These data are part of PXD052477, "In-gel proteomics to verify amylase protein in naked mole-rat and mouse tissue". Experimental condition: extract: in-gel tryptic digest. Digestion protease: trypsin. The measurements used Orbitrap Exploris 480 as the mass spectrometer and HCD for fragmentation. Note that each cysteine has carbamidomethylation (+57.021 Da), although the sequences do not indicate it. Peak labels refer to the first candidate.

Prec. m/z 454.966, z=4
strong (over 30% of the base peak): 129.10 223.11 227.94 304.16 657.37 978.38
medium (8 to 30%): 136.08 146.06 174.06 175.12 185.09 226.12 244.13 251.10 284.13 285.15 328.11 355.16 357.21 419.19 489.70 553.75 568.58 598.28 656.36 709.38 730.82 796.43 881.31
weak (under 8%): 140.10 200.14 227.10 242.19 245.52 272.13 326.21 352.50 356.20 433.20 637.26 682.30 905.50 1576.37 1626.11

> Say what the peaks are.
175.12: y_1 +R, 304.16: y_2 +E, 419.19: y_3 +D, 637.26: y_4 +W(+31.99), 881.31: y_6 +ED, 978.38: y_7 +P, 489.70: y_7++, 553.75: y_8++ +K, 682.30: y_11++ +DAA, 730.82: y_12++ +P, 568.58: y_14+++ +KD, 242.19: b_2 +IK, 357.21: b_3 +D, 285.15: b_5++ +PD, 284.13: internal PDA, 328.11: internal DPD, 355.16: internal PDAA

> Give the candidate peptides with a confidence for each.
IKDPDAAKPEDW(+31.99)DER 0.90

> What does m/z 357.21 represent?
m/z 357.21 is b_3: the first 3 residues (IKD), charge 1+.

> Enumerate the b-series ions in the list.
b2, b3 and b5.